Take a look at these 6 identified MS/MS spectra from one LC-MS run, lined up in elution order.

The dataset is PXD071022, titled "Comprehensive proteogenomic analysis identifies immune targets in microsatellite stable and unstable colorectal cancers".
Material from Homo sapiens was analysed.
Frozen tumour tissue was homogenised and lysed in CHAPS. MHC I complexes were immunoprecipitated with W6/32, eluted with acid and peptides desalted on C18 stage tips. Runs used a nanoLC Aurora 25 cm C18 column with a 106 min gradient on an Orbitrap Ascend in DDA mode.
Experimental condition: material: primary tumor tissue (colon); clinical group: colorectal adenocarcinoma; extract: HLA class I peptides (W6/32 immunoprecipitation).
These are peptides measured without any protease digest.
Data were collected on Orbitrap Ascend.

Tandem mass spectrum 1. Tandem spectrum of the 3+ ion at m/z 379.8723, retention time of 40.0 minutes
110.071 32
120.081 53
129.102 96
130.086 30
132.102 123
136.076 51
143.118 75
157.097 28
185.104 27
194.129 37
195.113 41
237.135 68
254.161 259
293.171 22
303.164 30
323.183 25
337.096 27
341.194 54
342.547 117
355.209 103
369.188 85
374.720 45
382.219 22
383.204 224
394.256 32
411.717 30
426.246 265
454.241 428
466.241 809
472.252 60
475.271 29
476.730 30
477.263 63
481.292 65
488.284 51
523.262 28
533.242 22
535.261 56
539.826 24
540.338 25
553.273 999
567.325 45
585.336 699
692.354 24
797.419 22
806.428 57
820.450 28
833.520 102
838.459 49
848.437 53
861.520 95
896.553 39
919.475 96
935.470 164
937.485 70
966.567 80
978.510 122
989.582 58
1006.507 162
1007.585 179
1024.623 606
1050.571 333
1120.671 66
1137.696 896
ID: SPRPDPREAL
Match probability: 0.99
Could also be: none
Molecular formula: C48H80N16O16; Observed mass: 1136.595 Da; Order taken from the database: P4-D5
Fragment annotation:
110.071 32 ?
120.081 53 ?
129.102 96 ?
130.086 30 ?
132.102 123 y1
136.076 51 ?
143.118 75 ?
157.097 28 a2
185.104 27 ?
194.129 37 ?
195.113 41 ?
237.135 68 ?
254.161 259 ?
293.171 22 y5^2
303.164 30 ?
323.183 25 b3-H2O
337.096 27 ?
341.194 54 b3
342.547 117 ?
355.209 103 ?
369.188 85 int(RPD)
374.720 45 ?
382.219 22 ?
383.204 224 int(PRE)
394.256 32 ?
411.717 30 ?
426.246 265 ?
454.241 428 int(PREA)
466.241 809 int(PRPD)
472.252 60 ?
475.271 29 ?
476.730 30 ?
477.263 63 y8^2
481.292 65 ?
488.284 51 y4
523.262 28 ?
533.242 22 ?
535.261 56 b5-H2O
539.826 24 ?
540.338 25 ?
553.273 999 b5
567.325 45 y5-H2O
585.336 699 y5
692.354 24 ?
797.419 22 y7
806.428 57 b7
820.450 28 ?
833.520 102 ?
838.459 49 ?
848.437 53 ?
861.520 95 ?
896.553 39 ?
919.475 96 ?
935.470 164 b8
937.485 70 ?
966.567 80 ?
978.510 122 a9
989.582 58 ?
1006.507 162 b9
1007.585 179 ?
1024.623 606 ?
1050.571 333 y9
1120.671 66 ?
1137.696 896 ?

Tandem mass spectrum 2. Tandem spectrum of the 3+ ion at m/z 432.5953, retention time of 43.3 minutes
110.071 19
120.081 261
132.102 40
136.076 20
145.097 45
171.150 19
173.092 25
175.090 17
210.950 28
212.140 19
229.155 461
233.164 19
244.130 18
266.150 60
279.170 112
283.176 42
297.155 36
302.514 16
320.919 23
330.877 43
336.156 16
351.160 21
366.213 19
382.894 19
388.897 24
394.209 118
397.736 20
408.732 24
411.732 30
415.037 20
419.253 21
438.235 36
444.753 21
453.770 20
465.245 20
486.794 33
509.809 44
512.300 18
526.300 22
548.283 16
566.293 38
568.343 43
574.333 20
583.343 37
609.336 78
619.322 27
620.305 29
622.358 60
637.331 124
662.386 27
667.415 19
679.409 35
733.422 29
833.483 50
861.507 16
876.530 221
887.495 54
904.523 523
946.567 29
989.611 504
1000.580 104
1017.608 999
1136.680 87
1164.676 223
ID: RPRKTGHALFL
Match probability: 0.90
Could also be: none
Molecular formula: C59H98N20O13; Observed mass: 1294.764 Da; Order taken from the database: R1-H7
Fragment annotation:
110.071 19 imm(H)
120.081 261 imm(F)
132.102 40 y1
136.076 20 ?
145.097 45 ?
171.150 19 ?
173.092 25 ?
175.090 17 ?
210.950 28 ?
212.140 19 ?
229.155 461 ?
233.164 19 ?
244.130 18 ?
266.150 60 ?
279.170 112 y2
283.176 42 ?
297.155 36 ?
302.514 16 ?
320.919 23 ?
330.877 43 ?
336.156 16 ?
351.160 21 ?
366.213 19 ?
382.894 19 ?
388.897 24 ?
394.209 118 ?
397.736 20 ?
408.732 24 b7-NH3^2
411.732 30 ?
415.037 20 ?
419.253 21 ?
438.235 36 ?
444.753 21 ?
453.770 20 ?
465.245 20 ?
486.794 33 ?
509.809 44 ?
512.300 18 ?
526.300 22 ?
548.283 16 ?
566.293 38 ?
568.343 43 ?
574.333 20 b10-NH3^2
583.343 37 ?
609.336 78 ?
619.322 27 ?
620.305 29 ?
622.358 60 ?
637.331 124 ?
662.386 27 ?
667.415 19 ?
679.409 35 ?
733.422 29 ?
833.483 50 b7
861.507 16 ?
876.530 221 a8
887.495 54 b8-NH3
904.523 523 b8
946.567 29 ?
989.611 504 a9
1000.580 104 b9-NH3
1017.608 999 b9
1136.680 87 a10
1164.676 223 b10

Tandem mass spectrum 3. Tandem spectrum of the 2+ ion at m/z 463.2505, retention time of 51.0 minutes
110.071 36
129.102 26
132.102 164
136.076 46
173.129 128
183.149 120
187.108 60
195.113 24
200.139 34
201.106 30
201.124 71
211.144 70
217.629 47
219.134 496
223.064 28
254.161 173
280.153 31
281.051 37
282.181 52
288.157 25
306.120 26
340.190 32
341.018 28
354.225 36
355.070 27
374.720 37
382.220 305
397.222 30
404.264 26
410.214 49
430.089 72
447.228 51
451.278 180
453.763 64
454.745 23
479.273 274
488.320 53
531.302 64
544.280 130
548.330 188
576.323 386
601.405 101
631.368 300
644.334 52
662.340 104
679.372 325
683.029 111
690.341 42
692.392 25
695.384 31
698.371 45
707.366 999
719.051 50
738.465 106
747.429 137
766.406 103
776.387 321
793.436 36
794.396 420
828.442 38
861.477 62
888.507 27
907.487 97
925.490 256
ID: PRQPPMSL
Match probability: 0.99
Could also be: none
Molecular formula: C40H68N12O11S; Observed mass: 924.486 Da; Order taken from the database: none
Fragment annotation:
110.071 36 ?
129.102 26 ?
132.102 164 y1
136.076 46 ?
173.129 128 ?
183.149 120 ?
187.108 60 ?
195.113 24 int(PP)
200.139 34 ?
201.106 30 ?
201.124 71 y2-H2O
211.144 70 ?
217.629 47 ?
219.134 496 y2
223.064 28 ?
254.161 173 b2
280.153 31 b5-NH3^2
281.051 37 ?
282.181 52 ?
288.157 25 ?
306.120 26 ?
340.190 32 ?
341.018 28 ?
354.225 36 a3
355.070 27 ?
374.720 37 ?
382.220 305 b3
397.222 30 ?
404.264 26 ?
410.214 49 ?
430.089 72 ?
447.228 51 y4
451.278 180 a4
453.763 64 ?
454.745 23 ?
479.273 274 b4
488.320 53 ?
531.302 64 ?
544.280 130 y5
548.330 188 a5
576.323 386 b5
601.405 101 ?
631.368 300 ?
644.334 52 ?
662.340 104 ?
679.372 325 a6
683.029 111 ?
690.341 42 b6-NH3
692.392 25 ?
695.384 31 ?
698.371 45 ?
707.366 999 b6
719.051 50 ?
738.465 106 ?
747.429 137 ?
766.406 103 a7
776.387 321 b7-H2O
793.436 36 ?
794.396 420 b7
828.442 38 y7
861.477 62 ?
888.507 27 ?
907.487 97 ?
925.490 256 precursor

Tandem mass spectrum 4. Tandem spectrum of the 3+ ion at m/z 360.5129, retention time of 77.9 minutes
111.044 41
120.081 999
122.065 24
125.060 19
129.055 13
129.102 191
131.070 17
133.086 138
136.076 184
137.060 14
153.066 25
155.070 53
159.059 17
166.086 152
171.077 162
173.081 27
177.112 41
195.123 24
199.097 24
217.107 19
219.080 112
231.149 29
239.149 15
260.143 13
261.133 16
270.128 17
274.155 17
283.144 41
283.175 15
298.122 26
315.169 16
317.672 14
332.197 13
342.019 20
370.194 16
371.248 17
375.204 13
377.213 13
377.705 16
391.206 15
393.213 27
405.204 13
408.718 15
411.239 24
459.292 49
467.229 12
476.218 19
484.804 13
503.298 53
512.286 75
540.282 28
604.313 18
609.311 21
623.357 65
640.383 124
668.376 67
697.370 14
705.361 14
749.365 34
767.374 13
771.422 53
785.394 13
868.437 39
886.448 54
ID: DMKTKYFF
Match probability: 0.99
Could also be: none
Molecular formula: C52H74N10O13S; Observed mass: 1078.517 Da; Order taken from the database: D1-K3
Fragment annotation:
111.044 41 ?
120.081 999 imm(F)
122.065 24 ?
125.060 19 ?
129.055 13 ?
129.102 191 ?
131.070 17 ?
133.086 138 ?
136.076 184 imm(Y)
137.060 14 ?
153.066 25 ?
155.070 53 ?
159.059 17 ?
166.086 152 y1
171.077 162 ?
173.081 27 ?
177.112 41 ?
195.123 24 ?
199.097 24 ?
217.107 19 ?
219.080 112 a2
231.149 29 ?
239.149 15 ?
260.143 13 int(MK)
261.133 16 ?
270.128 17 ?
274.155 17 ?
283.144 41 ?
283.175 15 ?
298.122 26 ?
315.169 16 ?
317.672 14 ?
332.197 13 ?
342.019 20 ?
370.194 16 ?
371.248 17 ?
375.204 13 int(TKY-H2O)
377.213 13 ?
377.705 16 ?
391.206 15 ?
393.213 27 int(TKY)
405.204 13 ?
408.718 15 y6-NH3^2
411.239 24 ?
459.292 49 ?
467.229 12 ?
476.218 19 b4
484.804 13 ?
503.298 53 ?
512.286 75 ?
540.282 28 int(TKYF)
604.313 18 b5
609.311 21 ?
623.357 65 ?
640.383 124 ?
668.376 67 ?
697.370 14 ?
705.361 14 y5
749.365 34 b6-H2O
767.374 13 b6
771.422 53 ?
785.394 13 ?
868.437 39 ?
886.448 54 ?

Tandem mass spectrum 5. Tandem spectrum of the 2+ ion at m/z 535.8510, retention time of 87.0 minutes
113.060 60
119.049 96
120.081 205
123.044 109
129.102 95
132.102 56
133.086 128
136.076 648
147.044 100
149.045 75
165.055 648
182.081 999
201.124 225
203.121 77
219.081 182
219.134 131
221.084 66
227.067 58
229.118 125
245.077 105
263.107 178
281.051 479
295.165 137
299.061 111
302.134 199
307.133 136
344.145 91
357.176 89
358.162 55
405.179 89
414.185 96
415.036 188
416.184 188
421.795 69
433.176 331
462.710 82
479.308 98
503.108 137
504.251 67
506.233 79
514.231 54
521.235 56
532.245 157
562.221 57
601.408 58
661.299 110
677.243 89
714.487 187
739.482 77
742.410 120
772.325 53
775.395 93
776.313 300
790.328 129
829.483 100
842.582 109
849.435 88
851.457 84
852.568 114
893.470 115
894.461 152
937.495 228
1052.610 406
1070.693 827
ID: LDKIRLISL
Match probability: 0.90
Could also be: none
Molecular formula: C49H91N13O13; Observed mass: 1069.687 Da; Order taken from the database: R5-L6
Fragment annotation:
113.060 60 ?
119.049 96 ?
120.081 205 ?
123.044 109 ?
129.102 95 ?
132.102 56 y1
133.086 128 ?
136.076 648 ?
147.044 100 ?
149.045 75 ?
165.055 648 ?
182.081 999 ?
201.124 225 a2
203.121 77 ?
219.081 182 ?
219.134 131 y2
221.084 66 ?
227.067 58 ?
229.118 125 b2
245.077 105 ?
263.107 178 ?
281.051 479 ?
295.165 137 ?
299.061 111 ?
302.134 199 ?
307.133 136 ?
344.145 91 ?
357.176 89 ?
358.162 55 ?
405.179 89 ?
414.185 96 ?
415.036 188 ?
416.184 188 ?
421.795 69 y7^2
433.176 331 ?
462.710 82 ?
479.308 98 y8^2
503.108 137 ?
504.251 67 ?
506.233 79 ?
514.231 54 ?
521.235 56 ?
532.245 157 ?
562.221 57 ?
601.408 58 y5
661.299 110 ?
677.243 89 ?
714.487 187 y6
739.482 77 b6
742.410 120 ?
772.325 53 ?
775.395 93 ?
776.313 300 ?
790.328 129 ?
829.483 100 ?
842.582 109 y7
849.435 88 ?
851.457 84 ?
852.568 114 b7
893.470 115 ?
894.461 152 ?
937.495 228 ?
1052.610 406 ?
1070.693 827 precursor

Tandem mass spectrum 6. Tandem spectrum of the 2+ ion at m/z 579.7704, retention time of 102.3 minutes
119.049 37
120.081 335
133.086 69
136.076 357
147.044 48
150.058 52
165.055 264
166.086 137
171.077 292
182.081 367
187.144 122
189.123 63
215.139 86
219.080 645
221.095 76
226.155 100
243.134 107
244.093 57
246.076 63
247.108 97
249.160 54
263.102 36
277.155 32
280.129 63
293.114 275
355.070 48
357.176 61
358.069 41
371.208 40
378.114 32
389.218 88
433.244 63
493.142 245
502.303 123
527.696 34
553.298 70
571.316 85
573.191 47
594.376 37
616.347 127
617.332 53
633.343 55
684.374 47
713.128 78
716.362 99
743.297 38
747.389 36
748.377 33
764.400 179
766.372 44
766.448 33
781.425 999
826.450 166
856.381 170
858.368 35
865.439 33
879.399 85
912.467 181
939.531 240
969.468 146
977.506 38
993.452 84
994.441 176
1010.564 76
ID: DMMPKYLNF
Match probability: 0.99
Could also be: none
Molecular formula: C53H79N11O14S2; Observed mass: 1157.526 Da; Order taken from the database: D1-M2, K5-L7
Fragment annotation:
119.049 37 ?
120.081 335 imm(F)
133.086 69 ?
136.076 357 imm(Y)
147.044 48 ?
150.058 52 ?
165.055 264 ?
166.086 137 y1
171.077 292 ?
182.081 367 ?
187.144 122 ?
189.123 63 ?
215.139 86 ?
219.080 645 a2
221.095 76 ?
226.155 100 ?
243.134 107 ?
244.093 57 ?
246.076 63 ?
247.108 97 ?
249.160 54 ?
263.102 36 y2-NH3
277.155 32 ?
280.129 63 y2
293.114 275 ?
355.070 48 ?
357.176 61 ?
358.069 41 ?
371.208 40 ?
378.114 32 b3
389.218 88 int(PKY)
433.244 63 ?
493.142 245 ?
502.303 123 int(PKYL)
527.696 34 ?
553.298 70 ?
571.316 85 ?
573.191 47 ?
594.376 37 ?
616.347 127 int(PKYLN)
617.332 53 ?
633.343 55 ?
684.374 47 y5
713.128 78 ?
716.362 99 ?
743.297 38 ?
747.389 36 ?
748.377 33 ?
764.400 179 y6-NH3
766.372 44 ?
766.448 33 ?
781.425 999 y6
826.450 166 ?
856.381 170 ?
858.368 35 ?
865.439 33 ?
879.399 85 ?
912.467 181 y7
939.531 240 ?
969.468 146 ?
977.506 38 ?
993.452 84 b8
994.441 176 ?
1010.564 76 ?